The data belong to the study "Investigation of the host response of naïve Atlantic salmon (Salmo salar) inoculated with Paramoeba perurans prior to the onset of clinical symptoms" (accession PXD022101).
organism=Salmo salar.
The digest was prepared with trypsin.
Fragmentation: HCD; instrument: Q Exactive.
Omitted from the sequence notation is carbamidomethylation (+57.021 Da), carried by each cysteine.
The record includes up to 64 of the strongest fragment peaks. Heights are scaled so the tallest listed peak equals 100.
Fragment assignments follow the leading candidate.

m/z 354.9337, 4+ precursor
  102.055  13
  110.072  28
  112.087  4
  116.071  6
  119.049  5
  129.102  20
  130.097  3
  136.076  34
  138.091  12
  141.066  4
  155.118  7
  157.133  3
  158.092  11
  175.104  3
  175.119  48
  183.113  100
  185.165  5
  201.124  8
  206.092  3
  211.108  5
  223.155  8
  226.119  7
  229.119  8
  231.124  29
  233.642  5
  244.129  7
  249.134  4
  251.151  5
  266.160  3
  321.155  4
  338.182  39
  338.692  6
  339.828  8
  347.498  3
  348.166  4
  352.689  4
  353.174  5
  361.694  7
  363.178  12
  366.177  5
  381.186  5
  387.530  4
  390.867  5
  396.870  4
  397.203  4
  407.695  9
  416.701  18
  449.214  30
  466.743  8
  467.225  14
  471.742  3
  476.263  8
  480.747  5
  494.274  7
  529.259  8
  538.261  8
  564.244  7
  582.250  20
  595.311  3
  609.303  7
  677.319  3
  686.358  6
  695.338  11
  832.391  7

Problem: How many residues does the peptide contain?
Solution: Residue count: 11.

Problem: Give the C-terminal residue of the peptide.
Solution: The residue is arginine (R).

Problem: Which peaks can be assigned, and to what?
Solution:
y1	175.119
y2	338.182
y3	467.225
y4	582.250
y5	695.338
y5²⁺	348.166
y6	832.391
y6²⁺	416.701
y7²⁺	480.747
y8²⁺	538.261
y9³⁺	396.870
b2	229.119
b6²⁺	361.694
y1-NH3	158.092
y2-NH3	321.155
y3-H2O	449.214
y4-H2O	564.244
y5-H2O	677.319
y6-H2O²⁺	407.695
y7-H2O²⁺	471.742
y8-H2O²⁺	529.259
b2-H2O	211.108
b6-H2O²⁺	352.689
b8-H2O²⁺	466.743
a1	102.055
a2	201.124
HI-CO internal	223.155
DK internal	244.129
HI internal	251.151
KH internal	266.160
HID internal	366.177
DKH internal	381.186
LDKH internal	494.274
immonium H	110.072
immonium R-NH3	112.087
immonium Y	136.076
y9³⁺ iso1	397.203

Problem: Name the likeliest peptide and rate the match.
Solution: EVLDKHIDEYR (confidence 0.99)

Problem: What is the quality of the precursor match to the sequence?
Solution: With a calculated m/z of 354.9334, the error comes to +0.8 ppm.

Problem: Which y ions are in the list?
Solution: y1, y2, y3, y4, y5, y6, y7, y8 and y9.

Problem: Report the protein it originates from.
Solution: Apolipoprotein A-I (APOA1, B5XBH3), residues 126 to 136.